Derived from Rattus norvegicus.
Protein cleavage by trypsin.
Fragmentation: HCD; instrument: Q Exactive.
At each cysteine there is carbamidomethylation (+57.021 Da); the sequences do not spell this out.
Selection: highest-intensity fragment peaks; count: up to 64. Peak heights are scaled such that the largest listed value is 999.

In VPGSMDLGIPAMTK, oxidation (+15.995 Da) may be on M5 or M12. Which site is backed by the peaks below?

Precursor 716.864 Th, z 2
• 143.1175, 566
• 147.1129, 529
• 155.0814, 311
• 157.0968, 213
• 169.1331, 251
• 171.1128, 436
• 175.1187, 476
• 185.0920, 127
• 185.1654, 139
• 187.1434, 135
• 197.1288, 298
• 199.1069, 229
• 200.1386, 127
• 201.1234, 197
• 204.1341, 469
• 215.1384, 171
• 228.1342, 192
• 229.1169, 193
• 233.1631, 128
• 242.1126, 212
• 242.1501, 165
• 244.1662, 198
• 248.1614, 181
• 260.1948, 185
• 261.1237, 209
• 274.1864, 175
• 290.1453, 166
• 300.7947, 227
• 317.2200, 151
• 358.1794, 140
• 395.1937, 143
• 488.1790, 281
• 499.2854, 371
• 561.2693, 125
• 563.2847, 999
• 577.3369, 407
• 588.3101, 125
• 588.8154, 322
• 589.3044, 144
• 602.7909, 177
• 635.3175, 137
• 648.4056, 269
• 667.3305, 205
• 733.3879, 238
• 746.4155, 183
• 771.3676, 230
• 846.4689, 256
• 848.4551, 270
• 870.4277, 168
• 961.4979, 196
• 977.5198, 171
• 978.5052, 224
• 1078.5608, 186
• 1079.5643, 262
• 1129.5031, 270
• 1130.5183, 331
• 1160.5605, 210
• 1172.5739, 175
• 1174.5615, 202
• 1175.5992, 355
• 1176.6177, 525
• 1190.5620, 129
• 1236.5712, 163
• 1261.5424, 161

The peptide is VPGSMDLGIPAM[Oxidation]TK, with the modification on M12. Checked against y5 at 563.2847, y7 at 733.3879 and y8 at 846.4689: M12 fits, no fit for M5.

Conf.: near certain
Fragment assignments: 147.1129 -> y1, 169.1331 -> a2, 197.1288 -> b2, 242.1126 -> internal PGS, 248.1614 -> y2, 395.1937 -> y3, 488.1790 -> internal PGSMD, 499.2854 -> y5-CH4SO, 563.2847 -> y5, 667.3305 -> y13²⁺, 733.3879 -> y7, 846.4689 -> y8, 870.4277 -> b9, 961.4979 -> y9